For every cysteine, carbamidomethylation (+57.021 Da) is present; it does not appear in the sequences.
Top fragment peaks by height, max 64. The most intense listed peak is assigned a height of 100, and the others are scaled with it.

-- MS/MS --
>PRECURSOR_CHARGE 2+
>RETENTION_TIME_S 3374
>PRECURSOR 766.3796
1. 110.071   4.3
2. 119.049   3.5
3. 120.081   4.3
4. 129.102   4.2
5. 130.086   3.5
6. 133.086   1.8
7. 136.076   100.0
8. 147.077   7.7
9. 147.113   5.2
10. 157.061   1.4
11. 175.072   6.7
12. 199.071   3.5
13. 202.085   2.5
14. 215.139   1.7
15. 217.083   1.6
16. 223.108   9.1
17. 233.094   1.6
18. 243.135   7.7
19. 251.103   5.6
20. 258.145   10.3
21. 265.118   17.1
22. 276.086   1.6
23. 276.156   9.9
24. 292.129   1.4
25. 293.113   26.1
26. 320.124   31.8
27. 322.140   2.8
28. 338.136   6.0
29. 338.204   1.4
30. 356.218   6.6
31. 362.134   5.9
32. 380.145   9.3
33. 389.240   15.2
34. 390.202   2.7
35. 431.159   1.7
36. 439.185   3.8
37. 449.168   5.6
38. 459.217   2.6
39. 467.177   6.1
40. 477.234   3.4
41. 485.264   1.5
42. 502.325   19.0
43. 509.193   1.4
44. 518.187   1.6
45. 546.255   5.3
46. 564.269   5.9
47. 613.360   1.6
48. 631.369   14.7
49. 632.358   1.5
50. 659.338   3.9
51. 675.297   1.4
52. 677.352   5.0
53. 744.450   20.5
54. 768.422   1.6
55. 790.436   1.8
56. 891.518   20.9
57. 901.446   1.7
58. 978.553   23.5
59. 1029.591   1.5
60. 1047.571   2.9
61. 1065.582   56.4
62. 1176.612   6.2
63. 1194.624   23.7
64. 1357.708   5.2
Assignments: 136.08: imm. Y, 1065.58: y9, 320.12: b3-H2O, 293.11: YE internal, 1194.62: y10, 978.55: y8, 891.52: y7, 744.45: y6, 502.33: y4, 265.12: YE-CO internal, 389.24: y3, 631.37: y5, 258.15: y2-H2O, 276.16: y2, 380.15: SYE internal, 223.11: SY-CO internal, 147.08: a2, 243.14: LE internal, 175.07: b2, 356.22: LEL internal, 1176.61: y10-H2O, 467.18: b4, 338.14: b3, 362.13: SYE-H2O internal, 449.17: b4-H2O, 251.10: SY internal, 147.11: y1, 120.08: imm. F, 129.10: y1-H2O, 439.19: a4, 130.09: y1-NH3, 199.07: ES-H2O internal, 477.23: SFLE internal, 1047.57: y9-H2O, 322.14: SSF internal, 390.20: FLE internal, 215.14: LE-CO internal, 613.36: y5-H2O, 217.08: ES internal, 233.09: SY-H2O internal, 485.26: ELLE internal, 157.06: b2-H2O
Likeliest peptide: SSYESSFLELLEK
Estimated probability: 99%
Not ruled out: none found
Modified residues: none | Formula: C69H106N14O25 | Theoretical neutral mass: 1530.7454 Da | Error: -0.5 ppm | Backbone bonds with an ion: 11 of 12 | Protein: Surfactant-associated protein 2 (SFTA2, Q6UW10) | Position in protein: 38-50 | Order not shown by the fragments: none

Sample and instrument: The analysed material came from Homo sapiens. Fragmentation mode: HCD.